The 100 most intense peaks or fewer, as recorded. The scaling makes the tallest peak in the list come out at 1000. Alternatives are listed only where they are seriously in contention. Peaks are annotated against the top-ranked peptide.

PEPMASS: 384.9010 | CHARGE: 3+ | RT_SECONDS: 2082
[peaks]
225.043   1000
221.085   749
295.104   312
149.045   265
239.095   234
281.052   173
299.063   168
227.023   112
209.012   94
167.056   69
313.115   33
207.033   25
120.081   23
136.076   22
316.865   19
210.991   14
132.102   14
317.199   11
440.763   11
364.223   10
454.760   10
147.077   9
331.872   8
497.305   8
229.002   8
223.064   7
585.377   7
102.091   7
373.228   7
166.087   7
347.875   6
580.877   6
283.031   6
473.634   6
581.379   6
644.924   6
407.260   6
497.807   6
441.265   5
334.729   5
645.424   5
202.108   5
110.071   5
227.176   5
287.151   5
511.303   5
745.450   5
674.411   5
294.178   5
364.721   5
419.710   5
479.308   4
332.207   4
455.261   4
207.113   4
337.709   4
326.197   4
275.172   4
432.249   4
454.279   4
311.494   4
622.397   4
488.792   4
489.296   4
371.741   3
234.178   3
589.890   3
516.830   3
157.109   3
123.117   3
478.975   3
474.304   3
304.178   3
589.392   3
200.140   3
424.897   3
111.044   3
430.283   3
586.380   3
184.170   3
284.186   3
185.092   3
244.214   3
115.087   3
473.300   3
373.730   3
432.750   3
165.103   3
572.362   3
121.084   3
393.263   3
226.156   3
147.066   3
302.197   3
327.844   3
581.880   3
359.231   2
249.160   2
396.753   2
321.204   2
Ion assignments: {"120.081": "F immonium", "121.084": "F immonium M+1", "132.102": "y(1)", "136.076": "Y immonium", "227.176": "y(2)-H2O", "287.151": "b(2)-NH3", "304.178": "b(2)", "337.709": "b(5)^2+", "364.223": "b(6)-H2O^2+", "364.721": "b(6)-H2O^2+ M+1", "373.228": "b(6)^2+", "373.730": "b(6)^2+ M+1", "454.760": "b(7)^2+", "455.261": "b(7)^2+ M+1", "511.303": "b(8)^2+", "674.411": "b(5)", "745.450": "b(6)"}
Match: RFKNKAYLL (prob. 60%)

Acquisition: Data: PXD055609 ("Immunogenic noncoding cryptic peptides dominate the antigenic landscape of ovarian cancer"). The sample originates from Homo sapiens. Take into account that no protease digestion was applied to these peptides. Fragment spectra were generated by HCD and measured on Orbitrap Eclipse.